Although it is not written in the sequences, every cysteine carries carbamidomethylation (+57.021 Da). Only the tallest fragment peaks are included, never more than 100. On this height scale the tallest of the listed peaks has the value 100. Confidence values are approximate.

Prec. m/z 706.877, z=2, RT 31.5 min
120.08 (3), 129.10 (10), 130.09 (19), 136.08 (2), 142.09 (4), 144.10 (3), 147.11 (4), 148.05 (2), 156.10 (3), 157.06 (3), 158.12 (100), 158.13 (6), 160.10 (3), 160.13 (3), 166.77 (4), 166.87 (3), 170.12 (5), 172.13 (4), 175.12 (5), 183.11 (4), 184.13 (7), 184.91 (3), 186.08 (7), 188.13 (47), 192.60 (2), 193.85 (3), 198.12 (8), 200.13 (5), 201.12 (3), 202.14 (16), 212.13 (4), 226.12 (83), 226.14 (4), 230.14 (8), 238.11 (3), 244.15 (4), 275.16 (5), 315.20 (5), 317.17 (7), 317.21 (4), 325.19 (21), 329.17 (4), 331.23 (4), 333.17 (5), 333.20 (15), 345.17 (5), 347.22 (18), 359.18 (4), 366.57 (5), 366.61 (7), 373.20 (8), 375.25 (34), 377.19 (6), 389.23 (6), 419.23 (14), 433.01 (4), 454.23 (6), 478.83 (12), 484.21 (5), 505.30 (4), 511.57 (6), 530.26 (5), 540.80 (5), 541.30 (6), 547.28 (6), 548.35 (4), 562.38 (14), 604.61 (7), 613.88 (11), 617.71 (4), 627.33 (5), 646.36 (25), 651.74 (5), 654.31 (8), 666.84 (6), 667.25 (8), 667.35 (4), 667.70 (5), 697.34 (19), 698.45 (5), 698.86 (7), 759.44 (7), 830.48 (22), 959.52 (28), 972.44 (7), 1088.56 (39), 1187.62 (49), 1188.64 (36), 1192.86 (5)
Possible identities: {"PQVEEAIVQSGQK": "99%"}
Observed mass: 1411.739 Da
Residues the ladder does not order: P1-Q2, S10-Q12
Assigned peaks: 226.12 [b2]; 1187.62 [y11]; 1088.56 [y10]; 959.52 [y9]; 646.36 [y6]; 830.48 [y8]; 325.19 [b3]; 130.09 [y1-NH3]; 419.23 [y4]; 129.10 [y1-H2O]; 198.12 [a2]; 654.31 [b6]; 759.44 [y7]; 547.28 [y5]; 454.23 [b4]; 530.26 [y5-NH3]; 147.11 [y1]

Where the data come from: The sample was taken from Homo sapiens. Recorded for this sample: run type: fraction series; strain: HEK293; material: cells; dose: 25 µg peptide; fraction: 02. Precursor fragmentation: HCD.